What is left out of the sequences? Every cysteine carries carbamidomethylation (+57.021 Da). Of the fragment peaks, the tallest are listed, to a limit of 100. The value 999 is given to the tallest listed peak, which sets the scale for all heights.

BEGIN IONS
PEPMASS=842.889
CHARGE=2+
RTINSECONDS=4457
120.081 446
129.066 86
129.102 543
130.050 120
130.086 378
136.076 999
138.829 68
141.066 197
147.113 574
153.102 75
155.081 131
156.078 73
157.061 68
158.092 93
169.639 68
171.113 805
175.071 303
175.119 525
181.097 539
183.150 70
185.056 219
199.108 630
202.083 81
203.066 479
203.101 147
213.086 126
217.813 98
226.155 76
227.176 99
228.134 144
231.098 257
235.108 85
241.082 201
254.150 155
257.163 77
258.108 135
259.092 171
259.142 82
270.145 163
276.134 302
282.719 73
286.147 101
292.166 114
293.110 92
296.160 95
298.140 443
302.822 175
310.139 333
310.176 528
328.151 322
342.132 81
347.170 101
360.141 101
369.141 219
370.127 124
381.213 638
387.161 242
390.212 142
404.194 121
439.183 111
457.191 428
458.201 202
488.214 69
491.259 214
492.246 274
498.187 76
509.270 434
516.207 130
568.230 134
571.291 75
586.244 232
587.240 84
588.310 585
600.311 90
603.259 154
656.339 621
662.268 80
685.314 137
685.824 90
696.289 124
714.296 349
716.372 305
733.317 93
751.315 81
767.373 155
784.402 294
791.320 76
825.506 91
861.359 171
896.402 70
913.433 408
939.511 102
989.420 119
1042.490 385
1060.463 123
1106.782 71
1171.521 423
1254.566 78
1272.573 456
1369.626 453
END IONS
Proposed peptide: DSLPTEEEQFQAYK (very high)
Mods: none
Elemental formula: C74H109N17O28
Explained intensity: 67%
Bonds covered: 12 of 13
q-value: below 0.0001
Precursor neutral mass: 1683.763 Da
Order not shown by the fragments: D1-S2
What each peak is: 136.076 Imm-Y | 171.113 int. PT-CO | 381.213 y3 | 199.108 int. PT | 656.339 y5 | 147.113 y1 | 129.102 y1-H2O | 181.097 int. PT-H2O | 310.176 y2 | 203.066 b2 | 1272.573 y10 | 1369.626 y11 | 120.081 Imm-F | 298.140 b3-H2O | 509.270 y4 | 457.191 int. PTEE | 1171.521 y9 | 913.433 y7 | 1042.490 y8 | 130.086 y1-NH3 | 714.296 int. PTEEEQ | 310.139 int. PTE-H2O | 328.151 int. PTE | 175.071 a2 | 276.134 int. QF | 784.402 y6 | 492.246 y4-NH3 | 231.098 int. TE | 185.056 b2-H2O | 491.259 y4-H2O | 241.082 int. EE-H2O | 259.092 int. EE | 767.373 y6-NH3 | 203.101 int. TE-CO | 685.314 y11 2+ | 258.108 int. EQ | 213.086 int. TE-H2O | 404.194 int. QFQ | 292.166 y2-H2O | 360.141 int. TEE | 347.170 int. FQA | 235.108 int. AY | 342.132 int. TEE-H2O | 1254.566 y10-H2O

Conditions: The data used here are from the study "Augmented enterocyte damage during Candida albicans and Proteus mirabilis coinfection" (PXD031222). Organisms in this study: Candida albicans and Proteus mirabilis HI4320. Digest: trypsin. Spectra from Q Exactive HF.